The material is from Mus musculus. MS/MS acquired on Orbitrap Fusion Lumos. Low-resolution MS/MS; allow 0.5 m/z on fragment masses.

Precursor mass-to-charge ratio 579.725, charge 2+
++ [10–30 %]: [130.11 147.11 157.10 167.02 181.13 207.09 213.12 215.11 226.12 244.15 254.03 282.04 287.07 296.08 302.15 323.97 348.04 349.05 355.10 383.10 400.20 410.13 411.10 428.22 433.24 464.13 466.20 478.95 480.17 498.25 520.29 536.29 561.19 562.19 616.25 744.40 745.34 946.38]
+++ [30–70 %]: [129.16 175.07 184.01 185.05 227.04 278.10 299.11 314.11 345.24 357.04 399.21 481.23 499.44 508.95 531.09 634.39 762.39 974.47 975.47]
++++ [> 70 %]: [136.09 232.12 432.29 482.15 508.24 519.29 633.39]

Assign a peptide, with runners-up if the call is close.
NS[+79.9663]DENSSIGR (prob. 99%)

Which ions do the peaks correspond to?
y1-H2O	157.10
y1	175.07
b2-H3PO4	184.01
y2-NH3	215.11
y2	232.12
a2	254.03
b2	282.04
b3-H3PO4	299.11
y3	345.24
b4-H3PO4	428.22
y4	432.29
y4 13C	433.24
y5	519.29
y5 13C	520.29
precursor-H3PO4²⁺	531.09
y6	633.39
y6 13C	634.39
y7-H2O	744.40
y7	762.39
y9-H3PO4	946.38

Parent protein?
Lipopolysaccharide-responsive and beige-like anchor protein (Lrba, Q9ESE1), residues 988 to 997.

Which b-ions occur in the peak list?
b2.